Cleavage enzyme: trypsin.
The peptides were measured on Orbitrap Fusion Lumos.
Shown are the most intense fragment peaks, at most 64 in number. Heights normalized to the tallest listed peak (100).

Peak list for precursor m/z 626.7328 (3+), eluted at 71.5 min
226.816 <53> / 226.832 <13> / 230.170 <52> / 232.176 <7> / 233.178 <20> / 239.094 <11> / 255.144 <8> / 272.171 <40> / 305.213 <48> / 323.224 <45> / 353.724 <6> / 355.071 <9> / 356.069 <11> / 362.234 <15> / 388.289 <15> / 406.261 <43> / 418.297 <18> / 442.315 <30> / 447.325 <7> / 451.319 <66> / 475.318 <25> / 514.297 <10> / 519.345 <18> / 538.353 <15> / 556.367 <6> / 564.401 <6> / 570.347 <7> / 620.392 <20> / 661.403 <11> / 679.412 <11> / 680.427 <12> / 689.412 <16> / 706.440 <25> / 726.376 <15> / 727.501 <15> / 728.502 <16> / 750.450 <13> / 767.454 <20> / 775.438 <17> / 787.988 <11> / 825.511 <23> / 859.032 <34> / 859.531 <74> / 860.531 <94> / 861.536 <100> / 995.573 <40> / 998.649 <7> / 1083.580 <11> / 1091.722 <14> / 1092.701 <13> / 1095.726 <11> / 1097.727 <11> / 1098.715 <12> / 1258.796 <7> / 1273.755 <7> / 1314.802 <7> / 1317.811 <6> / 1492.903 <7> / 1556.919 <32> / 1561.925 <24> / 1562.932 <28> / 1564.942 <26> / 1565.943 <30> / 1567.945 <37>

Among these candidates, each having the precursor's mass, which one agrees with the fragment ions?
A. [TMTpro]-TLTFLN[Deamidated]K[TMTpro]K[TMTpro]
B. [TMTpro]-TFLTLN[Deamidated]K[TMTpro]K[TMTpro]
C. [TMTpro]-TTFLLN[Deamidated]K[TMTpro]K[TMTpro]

[TMTpro]-TLTFLN[Deamidated]K[TMTpro]K[TMTpro], option A. In terms of matched b and y ions, the counts are 11 for A, 7 for B and 7 for C.

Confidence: secure
Peak assignments:
mz,ion
451.319,y1
442.315,y2 2+
998.649,y3
556.367,y4 2+
1258.796,y5
680.427,y6 2+
406.261,b1
519.345,b2
620.392,b3
767.454,b4
995.573,b6
305.213,whole tag